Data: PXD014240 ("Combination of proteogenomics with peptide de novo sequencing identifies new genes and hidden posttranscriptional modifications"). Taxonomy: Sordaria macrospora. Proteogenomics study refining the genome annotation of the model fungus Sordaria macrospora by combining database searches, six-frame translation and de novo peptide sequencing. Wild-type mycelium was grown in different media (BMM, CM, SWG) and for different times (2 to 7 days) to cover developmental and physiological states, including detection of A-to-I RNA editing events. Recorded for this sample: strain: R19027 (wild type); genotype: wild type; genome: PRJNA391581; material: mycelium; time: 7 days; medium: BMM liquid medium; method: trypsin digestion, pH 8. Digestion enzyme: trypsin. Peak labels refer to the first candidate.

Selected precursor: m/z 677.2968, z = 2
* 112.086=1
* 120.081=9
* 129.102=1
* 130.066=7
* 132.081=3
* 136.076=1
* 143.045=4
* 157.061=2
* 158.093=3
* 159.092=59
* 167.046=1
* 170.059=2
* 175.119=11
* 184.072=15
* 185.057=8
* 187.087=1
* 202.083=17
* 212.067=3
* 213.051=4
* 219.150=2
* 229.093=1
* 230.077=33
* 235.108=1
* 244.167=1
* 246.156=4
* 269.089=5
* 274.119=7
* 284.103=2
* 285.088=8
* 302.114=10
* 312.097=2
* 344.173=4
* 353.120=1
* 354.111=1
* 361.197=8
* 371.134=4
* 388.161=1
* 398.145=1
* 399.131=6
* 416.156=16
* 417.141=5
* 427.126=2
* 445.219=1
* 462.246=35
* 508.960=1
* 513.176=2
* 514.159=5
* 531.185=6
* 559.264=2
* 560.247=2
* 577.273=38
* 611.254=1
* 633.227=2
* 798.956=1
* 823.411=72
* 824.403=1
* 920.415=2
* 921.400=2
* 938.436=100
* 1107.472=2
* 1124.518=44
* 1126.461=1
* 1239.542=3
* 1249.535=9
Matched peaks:
938.436,y7
823.411,y6
159.092,imm. W
1124.518,y8
577.273,y4
462.246,y3
230.077,b2
202.083,a2
416.156,b3
175.119,y1
302.114,DW internal
120.081,imm. F
361.197,y2
274.119,DW-CO internal
531.185,b4
399.131,b3-NH3
417.141,DWD internal
514.159,b4-NH3
213.051,b2-NH3
344.173,y2-NH3
1239.542,y9
212.067,b2-H2O
158.093,y1-NH3
560.247,y4-NH3
559.264,y4-H2O
513.176,b4-H2O
445.219,y3-NH3
112.086,imm. R-NH3
398.145,b3-H2O
388.161,a3
ID: NDWDFVDTWR 99%
Mods: none; Precursor error: +0.4 ppm; Share of listed intensity explained: 83%; Bond coverage: 8 of 9; Protein's organism: Sordaria macrospora; Specificity: one end was not made by the enzyme; Stretches of unproven order: F5-V6